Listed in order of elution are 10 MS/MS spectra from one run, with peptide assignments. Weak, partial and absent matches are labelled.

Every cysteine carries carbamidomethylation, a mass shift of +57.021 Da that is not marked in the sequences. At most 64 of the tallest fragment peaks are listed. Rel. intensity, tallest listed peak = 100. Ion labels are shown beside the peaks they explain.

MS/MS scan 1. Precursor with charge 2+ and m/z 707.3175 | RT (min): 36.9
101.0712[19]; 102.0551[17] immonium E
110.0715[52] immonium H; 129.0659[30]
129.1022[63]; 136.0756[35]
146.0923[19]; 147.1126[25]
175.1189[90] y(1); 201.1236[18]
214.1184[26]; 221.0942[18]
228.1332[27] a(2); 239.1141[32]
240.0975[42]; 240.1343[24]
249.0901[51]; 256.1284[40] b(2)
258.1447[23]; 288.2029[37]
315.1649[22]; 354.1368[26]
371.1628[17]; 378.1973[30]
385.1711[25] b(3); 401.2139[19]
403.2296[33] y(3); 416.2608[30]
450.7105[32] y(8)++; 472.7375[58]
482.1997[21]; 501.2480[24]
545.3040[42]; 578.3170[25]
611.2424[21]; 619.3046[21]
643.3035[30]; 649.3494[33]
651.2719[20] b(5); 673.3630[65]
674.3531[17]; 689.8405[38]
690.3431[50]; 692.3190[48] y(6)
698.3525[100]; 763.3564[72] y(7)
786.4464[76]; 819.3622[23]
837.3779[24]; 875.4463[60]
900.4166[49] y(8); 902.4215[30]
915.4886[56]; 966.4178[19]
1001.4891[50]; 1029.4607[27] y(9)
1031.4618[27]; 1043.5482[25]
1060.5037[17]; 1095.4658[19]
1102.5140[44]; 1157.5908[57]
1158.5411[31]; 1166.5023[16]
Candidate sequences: {"(fo)-NIEEHASSDVER": 0.80}

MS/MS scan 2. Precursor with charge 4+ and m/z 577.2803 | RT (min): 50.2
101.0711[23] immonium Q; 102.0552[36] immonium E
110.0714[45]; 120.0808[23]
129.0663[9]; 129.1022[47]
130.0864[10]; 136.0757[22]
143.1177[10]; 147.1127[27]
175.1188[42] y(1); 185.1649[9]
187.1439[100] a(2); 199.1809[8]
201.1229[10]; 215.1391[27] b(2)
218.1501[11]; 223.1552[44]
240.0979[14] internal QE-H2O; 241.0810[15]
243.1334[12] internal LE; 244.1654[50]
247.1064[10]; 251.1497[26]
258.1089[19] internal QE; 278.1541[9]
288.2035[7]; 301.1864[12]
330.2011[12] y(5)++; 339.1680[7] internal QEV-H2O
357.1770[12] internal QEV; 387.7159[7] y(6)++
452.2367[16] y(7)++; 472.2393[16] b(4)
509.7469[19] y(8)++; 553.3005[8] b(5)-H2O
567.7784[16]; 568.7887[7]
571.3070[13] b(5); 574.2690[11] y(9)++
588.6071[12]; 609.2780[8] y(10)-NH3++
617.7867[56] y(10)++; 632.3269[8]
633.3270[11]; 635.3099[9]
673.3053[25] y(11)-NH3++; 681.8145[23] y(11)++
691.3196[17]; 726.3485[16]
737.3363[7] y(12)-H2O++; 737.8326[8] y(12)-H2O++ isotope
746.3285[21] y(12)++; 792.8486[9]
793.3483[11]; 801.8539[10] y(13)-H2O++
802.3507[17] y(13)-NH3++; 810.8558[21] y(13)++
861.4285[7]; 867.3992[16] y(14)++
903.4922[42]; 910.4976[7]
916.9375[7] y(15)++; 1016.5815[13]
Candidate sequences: {"TIQEVLEEQSEDEDREAKR selected as M+2": 0.99}
Intensity explained: 51% | Cleavages seen: 13 of 18 | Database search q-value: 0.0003 | Order not shown by the fragments: T1-I2, Q3-E4, R15-K18

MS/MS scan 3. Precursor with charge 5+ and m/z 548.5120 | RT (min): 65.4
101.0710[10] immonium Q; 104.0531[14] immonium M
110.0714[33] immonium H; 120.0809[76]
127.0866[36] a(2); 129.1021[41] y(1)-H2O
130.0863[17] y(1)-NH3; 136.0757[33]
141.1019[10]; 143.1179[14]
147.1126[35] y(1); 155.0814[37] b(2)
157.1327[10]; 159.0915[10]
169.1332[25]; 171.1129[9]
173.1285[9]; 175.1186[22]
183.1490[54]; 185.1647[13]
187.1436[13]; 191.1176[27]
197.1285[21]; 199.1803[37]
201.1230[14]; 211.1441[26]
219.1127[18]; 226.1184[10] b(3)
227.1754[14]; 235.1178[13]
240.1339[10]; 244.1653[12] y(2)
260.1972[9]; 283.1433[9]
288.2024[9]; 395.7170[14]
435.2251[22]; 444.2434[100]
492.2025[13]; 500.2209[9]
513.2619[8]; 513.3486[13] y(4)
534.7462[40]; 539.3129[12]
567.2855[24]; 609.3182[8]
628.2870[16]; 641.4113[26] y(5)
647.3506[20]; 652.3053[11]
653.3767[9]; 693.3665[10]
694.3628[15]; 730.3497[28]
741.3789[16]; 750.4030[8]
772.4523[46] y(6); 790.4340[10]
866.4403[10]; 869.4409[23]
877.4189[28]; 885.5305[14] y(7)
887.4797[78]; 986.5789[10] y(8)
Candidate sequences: {"GPAPVIHTVLHGDTVTGVTIMQIRPK selected as M+1": 0.90}
Intensity explained: 25% | Cleavages seen: 9 of 25 | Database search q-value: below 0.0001 | Order not shown by the fragments: G1-P2, P4-V18, I23-R24

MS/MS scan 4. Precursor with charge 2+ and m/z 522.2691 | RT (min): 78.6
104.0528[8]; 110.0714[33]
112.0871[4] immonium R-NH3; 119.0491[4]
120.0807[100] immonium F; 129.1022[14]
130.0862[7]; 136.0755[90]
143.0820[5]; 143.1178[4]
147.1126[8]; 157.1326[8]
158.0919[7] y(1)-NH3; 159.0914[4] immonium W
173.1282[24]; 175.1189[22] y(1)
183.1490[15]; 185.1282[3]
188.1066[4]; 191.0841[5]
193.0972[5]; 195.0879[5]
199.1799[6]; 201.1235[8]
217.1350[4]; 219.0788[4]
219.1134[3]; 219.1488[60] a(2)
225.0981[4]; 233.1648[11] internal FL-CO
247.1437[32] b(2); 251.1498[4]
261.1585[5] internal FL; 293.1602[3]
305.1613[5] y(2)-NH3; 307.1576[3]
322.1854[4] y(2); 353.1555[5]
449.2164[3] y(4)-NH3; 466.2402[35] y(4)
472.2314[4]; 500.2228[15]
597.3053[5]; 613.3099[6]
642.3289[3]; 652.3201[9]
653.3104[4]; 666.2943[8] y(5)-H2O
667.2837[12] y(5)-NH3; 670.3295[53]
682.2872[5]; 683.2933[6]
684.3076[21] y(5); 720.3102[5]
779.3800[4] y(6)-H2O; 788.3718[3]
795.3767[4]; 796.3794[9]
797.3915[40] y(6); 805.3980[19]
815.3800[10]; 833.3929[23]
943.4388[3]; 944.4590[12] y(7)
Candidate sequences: {"VFLW(diox)GSFR": 0.90}
Intensity explained: 45% | Cleavages seen: 6 of 7 | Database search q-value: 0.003 | Order not shown by the fragments: G5-S6

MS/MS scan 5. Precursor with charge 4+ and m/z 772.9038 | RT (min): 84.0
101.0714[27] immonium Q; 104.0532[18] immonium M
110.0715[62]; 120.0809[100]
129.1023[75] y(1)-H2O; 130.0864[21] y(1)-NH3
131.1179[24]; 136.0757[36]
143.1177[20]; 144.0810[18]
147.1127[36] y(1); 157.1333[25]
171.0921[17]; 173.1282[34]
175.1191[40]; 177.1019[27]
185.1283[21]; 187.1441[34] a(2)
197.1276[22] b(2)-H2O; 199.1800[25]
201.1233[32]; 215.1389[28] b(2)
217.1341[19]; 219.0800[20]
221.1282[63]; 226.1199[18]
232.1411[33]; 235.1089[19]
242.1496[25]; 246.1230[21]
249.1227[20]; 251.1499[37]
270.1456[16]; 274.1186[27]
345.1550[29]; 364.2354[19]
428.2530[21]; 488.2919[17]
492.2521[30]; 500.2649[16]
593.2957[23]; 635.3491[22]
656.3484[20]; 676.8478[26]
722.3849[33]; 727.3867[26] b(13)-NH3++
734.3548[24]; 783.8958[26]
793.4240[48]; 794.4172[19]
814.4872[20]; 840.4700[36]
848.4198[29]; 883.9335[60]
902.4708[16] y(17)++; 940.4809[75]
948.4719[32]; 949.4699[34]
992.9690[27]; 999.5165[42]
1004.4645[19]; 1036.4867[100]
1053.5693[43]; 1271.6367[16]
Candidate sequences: {"TINQWVKGQTEGKIPELLASGMVDNMTK": 0.15, "RASGQSFEVILKSPSDLSPESPM(ox)LSSPPK selected as M+1": 0.10}
Different peptides fit this precursor.

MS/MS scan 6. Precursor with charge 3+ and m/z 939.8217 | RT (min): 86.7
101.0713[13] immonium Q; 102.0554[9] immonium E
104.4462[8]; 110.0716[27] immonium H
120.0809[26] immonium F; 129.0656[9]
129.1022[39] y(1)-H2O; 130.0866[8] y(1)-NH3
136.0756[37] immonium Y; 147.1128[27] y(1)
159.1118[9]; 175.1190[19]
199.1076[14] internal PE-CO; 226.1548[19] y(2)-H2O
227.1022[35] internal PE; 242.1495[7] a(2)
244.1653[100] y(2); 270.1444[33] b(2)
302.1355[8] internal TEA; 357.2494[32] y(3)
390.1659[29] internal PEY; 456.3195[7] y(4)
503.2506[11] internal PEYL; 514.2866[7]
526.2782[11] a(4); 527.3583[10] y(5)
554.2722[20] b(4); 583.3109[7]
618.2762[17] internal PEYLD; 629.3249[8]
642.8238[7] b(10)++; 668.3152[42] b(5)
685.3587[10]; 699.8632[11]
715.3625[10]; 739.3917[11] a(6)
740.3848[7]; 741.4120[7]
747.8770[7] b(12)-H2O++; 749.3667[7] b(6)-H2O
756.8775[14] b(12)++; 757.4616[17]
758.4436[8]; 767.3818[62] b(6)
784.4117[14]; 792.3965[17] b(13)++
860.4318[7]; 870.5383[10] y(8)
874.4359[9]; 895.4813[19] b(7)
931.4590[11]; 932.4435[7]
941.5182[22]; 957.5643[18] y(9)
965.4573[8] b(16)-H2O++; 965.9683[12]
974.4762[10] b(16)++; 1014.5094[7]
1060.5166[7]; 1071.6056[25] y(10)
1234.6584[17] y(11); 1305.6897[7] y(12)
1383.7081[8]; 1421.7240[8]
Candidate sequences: {"(fo)-IQFHNVKPEYLDAYNSLTEAVLPK": 0.90}
Intensity explained: 77% | Cleavages seen: 16 of 23 | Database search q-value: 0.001 | Order not shown by the fragments: I1-Q2, F3-H4, P8-Y10, L11-D12, L17-E19

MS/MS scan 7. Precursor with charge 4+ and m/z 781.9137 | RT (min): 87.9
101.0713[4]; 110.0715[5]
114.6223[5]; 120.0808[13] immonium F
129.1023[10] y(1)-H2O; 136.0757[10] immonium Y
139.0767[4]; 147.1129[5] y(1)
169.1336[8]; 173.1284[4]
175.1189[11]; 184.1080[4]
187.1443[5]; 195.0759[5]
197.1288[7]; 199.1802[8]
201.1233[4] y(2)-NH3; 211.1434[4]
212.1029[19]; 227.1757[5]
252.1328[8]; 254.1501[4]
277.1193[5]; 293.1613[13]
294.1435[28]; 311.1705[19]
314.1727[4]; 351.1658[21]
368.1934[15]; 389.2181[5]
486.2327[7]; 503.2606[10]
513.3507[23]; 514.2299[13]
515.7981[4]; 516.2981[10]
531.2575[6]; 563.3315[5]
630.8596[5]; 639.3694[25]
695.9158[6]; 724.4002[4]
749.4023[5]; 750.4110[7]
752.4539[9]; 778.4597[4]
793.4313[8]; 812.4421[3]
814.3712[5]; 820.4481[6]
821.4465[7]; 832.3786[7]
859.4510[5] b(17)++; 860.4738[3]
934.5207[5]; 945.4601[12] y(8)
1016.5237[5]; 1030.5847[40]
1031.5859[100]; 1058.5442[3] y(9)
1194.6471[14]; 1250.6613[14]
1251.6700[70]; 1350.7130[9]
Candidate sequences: {"LAPATSYDGKTAVTEIVNSFLCLVPEEAK selected as M+1": 0.50}

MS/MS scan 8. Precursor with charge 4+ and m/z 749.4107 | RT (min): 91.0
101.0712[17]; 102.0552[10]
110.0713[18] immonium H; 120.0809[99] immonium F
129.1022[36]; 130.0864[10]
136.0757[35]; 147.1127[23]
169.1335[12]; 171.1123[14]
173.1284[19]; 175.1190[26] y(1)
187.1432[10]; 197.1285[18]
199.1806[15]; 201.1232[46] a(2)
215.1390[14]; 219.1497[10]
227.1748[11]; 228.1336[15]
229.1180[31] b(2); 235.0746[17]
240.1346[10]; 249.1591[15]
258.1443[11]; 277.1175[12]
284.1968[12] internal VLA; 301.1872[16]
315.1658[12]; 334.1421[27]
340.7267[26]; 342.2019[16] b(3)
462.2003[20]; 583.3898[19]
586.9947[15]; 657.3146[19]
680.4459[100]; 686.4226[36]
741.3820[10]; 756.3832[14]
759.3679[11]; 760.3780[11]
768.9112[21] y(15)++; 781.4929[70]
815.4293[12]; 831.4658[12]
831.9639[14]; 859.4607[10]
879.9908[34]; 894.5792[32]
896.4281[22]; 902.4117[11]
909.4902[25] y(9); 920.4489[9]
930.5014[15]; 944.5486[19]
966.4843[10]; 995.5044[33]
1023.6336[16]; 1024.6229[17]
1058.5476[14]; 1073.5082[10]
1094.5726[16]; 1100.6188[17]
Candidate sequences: {"DILLNPVLALSFCPDLSSKPGHLGTATR selected as M+2": 0.35}

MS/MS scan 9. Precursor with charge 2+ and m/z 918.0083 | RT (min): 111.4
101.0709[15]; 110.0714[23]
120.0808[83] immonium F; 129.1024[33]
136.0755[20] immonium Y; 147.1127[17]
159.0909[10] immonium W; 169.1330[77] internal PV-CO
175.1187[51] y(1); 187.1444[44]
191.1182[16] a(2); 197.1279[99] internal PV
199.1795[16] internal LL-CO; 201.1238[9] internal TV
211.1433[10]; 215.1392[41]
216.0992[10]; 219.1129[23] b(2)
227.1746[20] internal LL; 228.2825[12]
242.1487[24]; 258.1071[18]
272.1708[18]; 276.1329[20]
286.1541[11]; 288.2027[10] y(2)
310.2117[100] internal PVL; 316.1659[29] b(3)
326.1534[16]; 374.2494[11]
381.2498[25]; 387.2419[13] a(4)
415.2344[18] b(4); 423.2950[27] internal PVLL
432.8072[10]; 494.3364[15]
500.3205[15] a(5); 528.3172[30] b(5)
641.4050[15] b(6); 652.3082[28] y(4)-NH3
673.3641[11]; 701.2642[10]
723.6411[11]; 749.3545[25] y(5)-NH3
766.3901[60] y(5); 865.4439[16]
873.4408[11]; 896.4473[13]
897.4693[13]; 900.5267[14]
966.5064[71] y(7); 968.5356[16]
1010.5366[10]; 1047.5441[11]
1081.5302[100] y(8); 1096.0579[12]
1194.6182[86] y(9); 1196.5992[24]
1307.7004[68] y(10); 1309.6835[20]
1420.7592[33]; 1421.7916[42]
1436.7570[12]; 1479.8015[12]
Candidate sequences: {"AFPVLLLDTVPW(diox)YLR": 0.85}
Intensity explained: 63% | Cleavages seen: 10 of 14 | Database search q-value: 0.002 | Order not shown by the fragments: A1-F2, T9-V10, P11-Y13

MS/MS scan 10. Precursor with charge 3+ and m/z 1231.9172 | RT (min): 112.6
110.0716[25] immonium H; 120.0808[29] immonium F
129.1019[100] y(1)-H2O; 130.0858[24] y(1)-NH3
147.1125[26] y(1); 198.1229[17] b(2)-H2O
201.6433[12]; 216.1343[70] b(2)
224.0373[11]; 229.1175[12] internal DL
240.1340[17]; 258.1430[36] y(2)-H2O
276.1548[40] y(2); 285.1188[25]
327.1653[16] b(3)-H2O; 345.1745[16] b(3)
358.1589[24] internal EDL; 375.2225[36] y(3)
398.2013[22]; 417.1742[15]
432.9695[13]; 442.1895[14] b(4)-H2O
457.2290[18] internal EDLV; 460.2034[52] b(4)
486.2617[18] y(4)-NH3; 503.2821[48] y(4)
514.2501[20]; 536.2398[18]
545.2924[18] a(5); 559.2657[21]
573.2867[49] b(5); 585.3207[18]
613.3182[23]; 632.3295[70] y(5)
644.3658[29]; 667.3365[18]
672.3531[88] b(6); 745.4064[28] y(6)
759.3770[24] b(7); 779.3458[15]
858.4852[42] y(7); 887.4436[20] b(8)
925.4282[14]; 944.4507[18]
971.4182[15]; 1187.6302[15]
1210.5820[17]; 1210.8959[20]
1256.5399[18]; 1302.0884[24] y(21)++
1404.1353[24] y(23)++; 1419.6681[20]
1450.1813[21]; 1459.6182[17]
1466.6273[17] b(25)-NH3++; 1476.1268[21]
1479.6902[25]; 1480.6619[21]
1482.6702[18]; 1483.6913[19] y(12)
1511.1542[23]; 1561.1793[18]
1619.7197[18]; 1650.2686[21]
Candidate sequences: {"SKEDLVSQGFTEFTIEDFHN(deam)TFM(ox)DLIEQVEK": 0.90}
Intensity explained: 63% | Cleavages seen: 16 of 30 | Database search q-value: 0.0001 | Order not shown by the fragments: S1-K2, G9-F10, T11-H19, N20-D24

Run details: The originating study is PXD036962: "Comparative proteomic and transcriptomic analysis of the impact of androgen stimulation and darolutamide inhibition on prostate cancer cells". Organism(s): Homo sapiens. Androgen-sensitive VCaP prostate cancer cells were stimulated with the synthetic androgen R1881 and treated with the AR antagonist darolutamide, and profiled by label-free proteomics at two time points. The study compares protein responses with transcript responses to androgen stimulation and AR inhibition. Recorded for this sample: strain: VCaP; material: prostate cancer cell line. enzyme=trypsin. The mass spectrometer used was Q Exactive Plus, with HCD as the fragmentation method.